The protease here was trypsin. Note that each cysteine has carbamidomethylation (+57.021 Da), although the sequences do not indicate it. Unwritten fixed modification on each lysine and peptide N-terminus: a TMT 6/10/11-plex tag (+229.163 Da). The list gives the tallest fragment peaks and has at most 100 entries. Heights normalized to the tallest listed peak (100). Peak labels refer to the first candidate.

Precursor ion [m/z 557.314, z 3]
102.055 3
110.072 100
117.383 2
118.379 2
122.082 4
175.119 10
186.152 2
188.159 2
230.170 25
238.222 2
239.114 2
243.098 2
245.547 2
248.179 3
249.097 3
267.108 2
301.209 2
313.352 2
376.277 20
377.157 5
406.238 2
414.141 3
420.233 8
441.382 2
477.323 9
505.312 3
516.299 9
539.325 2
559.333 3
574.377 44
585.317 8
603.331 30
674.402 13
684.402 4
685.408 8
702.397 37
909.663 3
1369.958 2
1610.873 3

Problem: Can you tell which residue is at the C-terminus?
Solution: Lysine [K].

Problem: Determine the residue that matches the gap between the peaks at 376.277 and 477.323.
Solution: Here the gap is 101.046, a match for threonine (T) with its residue mass of 101.048.

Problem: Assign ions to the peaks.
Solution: 110.072 = imm H | 574.377 = y3+ | 702.397 = b5+ | 603.331 = b4+ | 230.170 = tag ion | 376.277 = y1+ | 674.402 = a5+ | 516.299 = b3+ | 477.323 = y2+ | 685.408 = y4-NH3+ | 585.317 = b4-H2O+ | 420.233 = b6++ | 249.097 = internal HE-H2O | 102.055 = imm E | 267.108 = internal HE | 239.114 = internal HE-CO | 301.209 = b1+

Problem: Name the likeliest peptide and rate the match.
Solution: ASQSVHEQPTK
Chance of being right: 99%

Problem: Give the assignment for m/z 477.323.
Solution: Ion: y2+. m/z: 477.323. Corresponds to the last 2 residues (TK), charge 1+.